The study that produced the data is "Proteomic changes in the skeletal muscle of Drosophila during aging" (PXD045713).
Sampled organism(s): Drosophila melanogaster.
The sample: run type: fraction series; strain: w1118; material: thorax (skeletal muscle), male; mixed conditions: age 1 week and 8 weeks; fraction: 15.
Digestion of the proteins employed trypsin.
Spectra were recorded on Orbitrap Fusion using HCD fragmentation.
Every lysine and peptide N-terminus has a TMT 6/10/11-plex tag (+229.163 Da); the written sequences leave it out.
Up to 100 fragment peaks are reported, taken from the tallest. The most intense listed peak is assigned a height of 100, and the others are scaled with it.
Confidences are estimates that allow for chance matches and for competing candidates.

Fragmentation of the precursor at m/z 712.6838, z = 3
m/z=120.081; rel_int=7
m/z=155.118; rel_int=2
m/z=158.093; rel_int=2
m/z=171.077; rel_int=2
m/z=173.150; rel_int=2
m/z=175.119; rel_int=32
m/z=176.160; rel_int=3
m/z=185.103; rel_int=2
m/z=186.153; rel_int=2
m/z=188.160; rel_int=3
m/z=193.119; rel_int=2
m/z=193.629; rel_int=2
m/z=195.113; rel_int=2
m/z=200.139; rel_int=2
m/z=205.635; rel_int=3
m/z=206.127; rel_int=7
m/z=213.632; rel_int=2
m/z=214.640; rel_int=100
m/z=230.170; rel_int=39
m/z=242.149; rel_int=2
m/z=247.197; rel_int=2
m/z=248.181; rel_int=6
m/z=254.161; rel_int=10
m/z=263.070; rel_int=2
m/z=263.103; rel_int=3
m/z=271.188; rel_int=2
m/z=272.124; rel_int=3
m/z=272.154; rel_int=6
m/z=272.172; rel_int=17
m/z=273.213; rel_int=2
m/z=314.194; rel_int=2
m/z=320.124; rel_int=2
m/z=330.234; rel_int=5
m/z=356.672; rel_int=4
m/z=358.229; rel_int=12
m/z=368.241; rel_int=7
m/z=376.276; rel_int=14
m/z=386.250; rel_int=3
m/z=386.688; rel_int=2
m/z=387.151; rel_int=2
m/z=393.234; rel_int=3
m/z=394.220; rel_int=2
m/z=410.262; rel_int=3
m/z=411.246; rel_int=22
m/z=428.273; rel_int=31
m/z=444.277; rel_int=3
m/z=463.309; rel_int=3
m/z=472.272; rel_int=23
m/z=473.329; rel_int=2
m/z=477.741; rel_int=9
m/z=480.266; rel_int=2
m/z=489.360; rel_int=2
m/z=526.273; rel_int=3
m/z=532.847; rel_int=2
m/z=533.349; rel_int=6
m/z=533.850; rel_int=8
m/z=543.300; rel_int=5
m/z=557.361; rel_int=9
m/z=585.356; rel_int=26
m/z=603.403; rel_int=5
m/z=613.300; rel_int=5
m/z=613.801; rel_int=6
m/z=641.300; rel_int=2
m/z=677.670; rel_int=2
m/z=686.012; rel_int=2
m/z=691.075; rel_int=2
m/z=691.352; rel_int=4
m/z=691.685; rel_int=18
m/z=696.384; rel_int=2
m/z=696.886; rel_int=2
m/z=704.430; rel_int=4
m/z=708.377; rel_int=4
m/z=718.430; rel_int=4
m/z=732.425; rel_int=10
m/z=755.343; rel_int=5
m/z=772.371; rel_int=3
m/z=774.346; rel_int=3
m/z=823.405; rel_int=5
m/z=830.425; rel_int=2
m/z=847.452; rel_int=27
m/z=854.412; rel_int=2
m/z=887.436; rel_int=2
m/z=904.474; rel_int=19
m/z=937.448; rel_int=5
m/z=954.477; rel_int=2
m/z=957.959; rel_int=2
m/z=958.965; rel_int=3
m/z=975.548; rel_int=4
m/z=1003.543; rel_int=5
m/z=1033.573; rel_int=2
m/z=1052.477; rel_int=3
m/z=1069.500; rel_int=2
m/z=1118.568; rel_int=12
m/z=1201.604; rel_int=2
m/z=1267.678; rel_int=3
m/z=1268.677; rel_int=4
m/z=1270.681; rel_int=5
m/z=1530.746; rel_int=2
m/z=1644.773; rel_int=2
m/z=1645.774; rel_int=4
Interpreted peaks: y1 = 175.12, y3 = 428.27, y3 2+ = 214.64, y4 = 543.30, y4 2+ = 272.15, y6 = 772.37, y6 2+ = 386.69, b1 = 358.23, b2 = 472.27, b3 = 585.36, b4 = 732.43, b5 = 847.45, b6 = 904.47, b7 = 1003.54, b8 = 1118.57, y1-NH3 = 158.09, y2-NH3 = 314.19, y3-H2O = 410.26, y3-NH3 = 411.25, y3-NH3 2+ = 206.13, y4-NH3 = 526.27, y5-NH3 = 641.30, y6-NH3 = 755.34, y7-NH3 = 854.41, y8-CH4SO = 954.48, y9-CH4SO = 1069.50, b5-NH3 = 830.43, b9-CH4SO = 1201.60, b13-CH4SO = 1644.77, a1 = 330.23, a2 = 444.28, a3 = 557.36, a4 = 704.43, a7 = 975.55, prec-CH4SO 3+ = 691.35, int PR = 254.16, int DM[+15.9949] = 263.07, int FD = 263.10, int DGV = 272.12, int FDG = 320.12, int DGVD = 387.15, imm(F) = 120.08, cleaved tag = 230.17
Assignment: QNLFDGVDM[+15.9949]VNDDPRR (99%)
Modifications: oxidation on M9
Error: +1.3 ppm
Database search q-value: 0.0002
Likely co-fragmented peptide: YSLDDNIK, 2+, precursor 713.40. Ions: y1 = 376.28, b2 = 480.27, y2 = 489.36, y3 = 603.40, b4 = 708.38, y4 = 718.43, b5 = 823.41, b6 = 937.45, y7 = 1033.57